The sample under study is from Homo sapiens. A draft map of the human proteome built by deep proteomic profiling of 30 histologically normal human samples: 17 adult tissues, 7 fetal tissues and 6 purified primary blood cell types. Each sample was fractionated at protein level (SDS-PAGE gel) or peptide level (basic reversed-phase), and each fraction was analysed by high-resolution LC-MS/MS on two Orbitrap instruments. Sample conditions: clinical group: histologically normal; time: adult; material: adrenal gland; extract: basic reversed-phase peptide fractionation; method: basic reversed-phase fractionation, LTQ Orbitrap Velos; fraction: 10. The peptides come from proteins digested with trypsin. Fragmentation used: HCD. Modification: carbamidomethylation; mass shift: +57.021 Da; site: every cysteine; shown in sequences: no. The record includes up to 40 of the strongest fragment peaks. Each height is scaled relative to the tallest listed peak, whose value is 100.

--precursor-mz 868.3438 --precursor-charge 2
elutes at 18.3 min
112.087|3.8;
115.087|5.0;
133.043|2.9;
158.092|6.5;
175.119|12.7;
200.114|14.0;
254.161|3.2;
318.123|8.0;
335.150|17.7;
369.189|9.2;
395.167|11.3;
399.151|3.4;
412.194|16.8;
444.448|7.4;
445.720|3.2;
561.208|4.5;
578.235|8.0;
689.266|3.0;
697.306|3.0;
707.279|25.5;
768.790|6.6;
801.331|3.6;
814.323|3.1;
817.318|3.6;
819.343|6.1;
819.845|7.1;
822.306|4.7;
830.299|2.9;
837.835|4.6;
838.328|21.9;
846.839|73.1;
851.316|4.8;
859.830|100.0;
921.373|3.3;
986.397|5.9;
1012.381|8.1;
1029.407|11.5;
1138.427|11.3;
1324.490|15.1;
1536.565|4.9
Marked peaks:
112.087: imm. R-NH3
133.043: imm. C(cam)
158.092: y1-NH3
175.119: y1
200.114: b1
318.123: y2-NH3
335.150: y2
395.167: b3-NH3
399.151: b7-H2O 2+
412.194: b3
561.208: y4-NH3
578.235: y4
689.266: y5-H2O
707.279: y5
768.790: y13 2+
822.306: y6
859.830: parent-NH3 2+
921.373: y7
1012.381: b9-NH3
1029.407: b9
1138.427: y9
1324.490: y11
1536.565: y13
Shortlist: {"[+43.0058]-RPDGEGCVDENECR": "confident"}
Formula: C64H102N24O29S2; Backbone bonds with an ion: 9 of 13; Taxon: Homo sapiens; Neutral mass: 1734.673 Da; Order not fixed by the main ion series: P2-D3, G4-E5, G6-C7, N11-E12